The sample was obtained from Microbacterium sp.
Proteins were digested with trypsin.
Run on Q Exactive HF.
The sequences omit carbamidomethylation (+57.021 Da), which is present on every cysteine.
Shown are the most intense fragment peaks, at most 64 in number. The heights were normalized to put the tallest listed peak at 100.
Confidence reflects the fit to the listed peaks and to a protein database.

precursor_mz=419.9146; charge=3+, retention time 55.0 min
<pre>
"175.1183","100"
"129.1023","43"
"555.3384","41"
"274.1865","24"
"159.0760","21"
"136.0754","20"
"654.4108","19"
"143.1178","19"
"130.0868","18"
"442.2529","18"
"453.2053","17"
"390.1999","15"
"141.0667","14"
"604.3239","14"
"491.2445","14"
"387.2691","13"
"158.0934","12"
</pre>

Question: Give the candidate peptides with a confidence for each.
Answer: RVWLVLTGADK, 99%

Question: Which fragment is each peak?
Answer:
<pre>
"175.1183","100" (n/a)
"129.1023","43" (y1-H2O)
"555.3384","41" (b4)
"274.1865","24" (n/a)
"159.0760","21" (n/a)
"136.0754","20" (n/a)
"654.4108","19" (b5)
"143.1178","19" (n/a)
"130.0868","18" (y1-NH3)
"442.2529","18" (b3)
"453.2053","17" (n/a)
"390.1999","15" (y4)
"141.0667","14" (n/a)
"604.3239","14" (y6)
"491.2445","14" (y5)
"387.2691","13" (n/a)
"158.0934","12" (n/a)
</pre>

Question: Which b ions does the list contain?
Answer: b3, b4 and b5.

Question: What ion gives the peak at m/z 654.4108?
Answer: m/z 654.4108 = b5; the first 5 residues (RVWLV), charge 1+.